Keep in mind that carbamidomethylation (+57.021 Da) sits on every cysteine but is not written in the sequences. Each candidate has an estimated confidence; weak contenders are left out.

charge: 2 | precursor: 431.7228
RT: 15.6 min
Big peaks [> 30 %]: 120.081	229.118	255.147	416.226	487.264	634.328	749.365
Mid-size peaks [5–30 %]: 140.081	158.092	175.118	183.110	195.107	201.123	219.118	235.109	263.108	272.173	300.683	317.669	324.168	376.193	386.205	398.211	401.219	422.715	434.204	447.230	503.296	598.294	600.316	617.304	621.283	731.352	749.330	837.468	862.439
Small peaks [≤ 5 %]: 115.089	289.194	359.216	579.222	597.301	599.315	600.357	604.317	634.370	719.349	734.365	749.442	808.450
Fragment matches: imm. F 120.081 | y1-NH3 158.092 | y1 175.118 | a2 201.123 | int(FA) 219.118 | b2 229.118 | int(DF-CO) 235.109 | y2-NH3 255.147 | int(DF) 263.108 | y2 272.173 | y6(2+) 317.669 | y3 359.216 | b3 376.193 | y4-H2O 398.211 | y4 416.226 | p-H2O(2+) 422.715 | b4 447.230 | y5 487.264 | y6-NH3 617.304 | y6 634.328 | y7-H2O 731.352 | y7 749.365 | p 862.439
Candidate peptides: {"IDFAGSPR": "99%"}
Theoretical neutral mass: 861.4345 Da
Precursor error: -4.0 ppm
Matched intensity: 79%
Bond coverage: 7 of 7

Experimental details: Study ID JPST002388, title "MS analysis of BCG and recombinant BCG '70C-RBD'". Sauton medium cultures; culture filtrate and cell lysate separated by SDS-PAGE; 40 and 60 kDa bands excised, reduced, alkylated, in-gel trypsin digestion; nanoLC on TripleTOF 5600+ in data-dependent mode. Conditions of this sample: organism: Mycobacterium bovis BCG; medium: Sauton medium; extract: SDS-PAGE gel band, in-gel trypsin digest. Proteins were cut into peptides with trypsin. These spectra were measured on TripleTOF 5600.